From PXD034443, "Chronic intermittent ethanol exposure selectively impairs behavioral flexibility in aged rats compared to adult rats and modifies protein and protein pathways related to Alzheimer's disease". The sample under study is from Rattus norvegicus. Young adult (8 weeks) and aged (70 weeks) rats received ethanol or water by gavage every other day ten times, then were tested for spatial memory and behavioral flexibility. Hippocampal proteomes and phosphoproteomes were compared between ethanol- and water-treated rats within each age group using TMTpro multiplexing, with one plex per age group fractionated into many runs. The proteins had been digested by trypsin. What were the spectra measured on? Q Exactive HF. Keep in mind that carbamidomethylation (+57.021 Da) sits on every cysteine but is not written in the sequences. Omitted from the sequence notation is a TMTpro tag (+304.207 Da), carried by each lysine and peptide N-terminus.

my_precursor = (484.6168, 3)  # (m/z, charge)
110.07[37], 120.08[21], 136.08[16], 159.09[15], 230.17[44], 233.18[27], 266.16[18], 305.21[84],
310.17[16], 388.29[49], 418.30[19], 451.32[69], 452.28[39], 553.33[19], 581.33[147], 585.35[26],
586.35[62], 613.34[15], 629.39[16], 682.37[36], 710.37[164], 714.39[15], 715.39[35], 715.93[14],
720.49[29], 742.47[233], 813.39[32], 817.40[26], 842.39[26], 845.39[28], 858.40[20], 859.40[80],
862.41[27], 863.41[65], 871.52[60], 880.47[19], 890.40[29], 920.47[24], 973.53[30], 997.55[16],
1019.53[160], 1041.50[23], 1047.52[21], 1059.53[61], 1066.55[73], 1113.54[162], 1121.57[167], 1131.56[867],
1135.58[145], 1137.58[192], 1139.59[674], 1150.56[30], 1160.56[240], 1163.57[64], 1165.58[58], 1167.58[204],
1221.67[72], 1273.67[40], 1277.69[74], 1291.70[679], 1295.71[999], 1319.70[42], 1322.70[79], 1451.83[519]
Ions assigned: none made
Interpretation: no reliable match
Precursor neutral mass: 1450.829 Da